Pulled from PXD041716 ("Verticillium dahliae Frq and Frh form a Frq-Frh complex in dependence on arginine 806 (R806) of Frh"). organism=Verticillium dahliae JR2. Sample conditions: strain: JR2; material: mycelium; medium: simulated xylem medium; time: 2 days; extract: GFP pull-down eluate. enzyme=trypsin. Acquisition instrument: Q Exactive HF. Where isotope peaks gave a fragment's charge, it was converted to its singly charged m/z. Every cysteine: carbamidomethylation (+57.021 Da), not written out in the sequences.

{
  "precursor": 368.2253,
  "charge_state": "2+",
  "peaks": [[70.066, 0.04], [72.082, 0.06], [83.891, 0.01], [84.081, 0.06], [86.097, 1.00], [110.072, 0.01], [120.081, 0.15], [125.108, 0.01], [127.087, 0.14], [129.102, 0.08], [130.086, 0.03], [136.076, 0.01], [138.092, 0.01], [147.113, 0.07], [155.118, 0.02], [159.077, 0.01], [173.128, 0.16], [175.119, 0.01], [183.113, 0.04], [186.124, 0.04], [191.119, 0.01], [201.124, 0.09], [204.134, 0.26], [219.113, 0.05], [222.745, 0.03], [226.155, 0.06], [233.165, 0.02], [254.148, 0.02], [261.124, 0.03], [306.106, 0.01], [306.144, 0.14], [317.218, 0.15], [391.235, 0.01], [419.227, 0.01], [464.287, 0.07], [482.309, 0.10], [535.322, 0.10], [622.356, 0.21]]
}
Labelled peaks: 86.097 imm(L/I), 204.134 y2, 622.356 y6, 173.128 a2, 317.218 y3, 120.081 imm(F), 306.144 int. SAF, 535.322 y5, 201.124 b2, 129.102 y1-H2O, 147.113 y1, 464.287 y4, 84.081 imm(K-NH3), 219.113 int. AF, 183.113 b2-H2O, 186.124 y2-H2O, 130.086 y1-NH3, 254.148 b3-H2O, 419.227 b4, 191.119 int. AF-CO, 159.077 int. SA, 391.235 a4
Top candidate: LSAFIGK (almost certain, 99%)
Elemental formula: C35H58N8O9
Calculated mass: 734.4327 Da
Error: +4.6 ppm
Neutral mass: 734.436 Da